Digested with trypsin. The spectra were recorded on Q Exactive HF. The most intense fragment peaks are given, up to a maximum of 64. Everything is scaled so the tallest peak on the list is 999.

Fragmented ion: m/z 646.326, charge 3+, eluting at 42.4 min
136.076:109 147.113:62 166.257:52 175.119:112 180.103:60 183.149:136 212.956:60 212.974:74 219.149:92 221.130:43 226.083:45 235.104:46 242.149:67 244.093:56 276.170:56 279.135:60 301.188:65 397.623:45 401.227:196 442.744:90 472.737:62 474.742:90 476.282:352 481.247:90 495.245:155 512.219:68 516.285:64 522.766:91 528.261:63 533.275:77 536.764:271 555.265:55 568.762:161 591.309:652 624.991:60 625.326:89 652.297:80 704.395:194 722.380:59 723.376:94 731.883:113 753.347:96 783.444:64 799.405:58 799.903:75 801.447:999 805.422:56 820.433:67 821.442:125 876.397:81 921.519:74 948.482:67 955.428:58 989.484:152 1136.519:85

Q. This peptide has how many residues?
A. The peptide is 16 residues long.

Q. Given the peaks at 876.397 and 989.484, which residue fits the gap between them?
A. Observed 113.087, residue mass 113.084, matched to leucine or isoleucine (L/I).

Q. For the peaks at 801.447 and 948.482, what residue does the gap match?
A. It works out to 147.035, which fits methionine (M) with oxidation (residue mass 147.035).

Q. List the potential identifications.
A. FKHENYGLM[Oxidation]PLN[Deamidated]STLR
Chance of being right: 99%

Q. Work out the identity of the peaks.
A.
y1 175.119
y4 476.282
y5 591.309
y6 704.395
y7 801.447
y7++ 401.227
y8 948.482
y8++ 474.742
b2 276.170
b7 876.397
b8 989.484
b8++ 495.245
b9 1136.519
b9++ 568.762
y8-CH4SO++ 442.744
precursor-CH4SO+++ 624.991
int EN-H2O 226.083
int EN 244.093
imm(Y) 136.076
precursor-CH4SO+++ 13C 625.326

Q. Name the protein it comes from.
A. Flavin-containing monooxygenase 3 (FMO3, Q8HYJ9), residues 264 to 279 (shared; other genes: 1).